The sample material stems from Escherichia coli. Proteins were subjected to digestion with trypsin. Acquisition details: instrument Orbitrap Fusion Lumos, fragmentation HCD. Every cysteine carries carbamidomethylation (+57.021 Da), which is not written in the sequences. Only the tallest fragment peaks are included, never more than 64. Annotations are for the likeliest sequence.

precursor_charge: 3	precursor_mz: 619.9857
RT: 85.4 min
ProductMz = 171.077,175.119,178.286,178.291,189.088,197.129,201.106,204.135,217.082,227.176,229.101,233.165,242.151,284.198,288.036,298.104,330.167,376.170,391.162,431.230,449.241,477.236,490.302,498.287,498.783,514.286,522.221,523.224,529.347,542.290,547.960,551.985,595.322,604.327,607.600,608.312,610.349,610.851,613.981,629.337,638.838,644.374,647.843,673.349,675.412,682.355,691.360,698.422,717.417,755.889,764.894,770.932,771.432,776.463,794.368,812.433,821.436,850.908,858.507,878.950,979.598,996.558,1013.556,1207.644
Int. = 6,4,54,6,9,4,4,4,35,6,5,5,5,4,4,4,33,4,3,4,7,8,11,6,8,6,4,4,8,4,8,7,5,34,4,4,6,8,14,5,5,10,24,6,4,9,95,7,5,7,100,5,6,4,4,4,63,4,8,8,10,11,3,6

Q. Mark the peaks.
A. y1 +R (175.119), y5 (529.347), y6 +D (644.374), y8 +TL (858.507), y9 2+ +H (498.287), y11 +PD (1207.644), y11 2+ (604.327), y12 2+ +S (647.843), y13 2+ +S (691.360), y14 2+ +F (764.894), y15 2+ +L (821.436), y15 3+ (547.960), y16 2+ +D (878.950), b2 +TD (217.082), b3 +L (330.167), b4 +F (477.236), y11-H2O 2+ (595.322), y12-H2O 2+ (638.838), y13-H2O 2+ (682.355), y14-H2O 2+ (755.889), y15-H2O 2+ (812.433), a2 (189.088), a4 (449.241), precursor-H2O 3+ (613.981), int ALG (242.151), int LGL (284.198)

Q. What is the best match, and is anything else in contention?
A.
  TDLFSSPDHTLDALGLR (confidence 99%)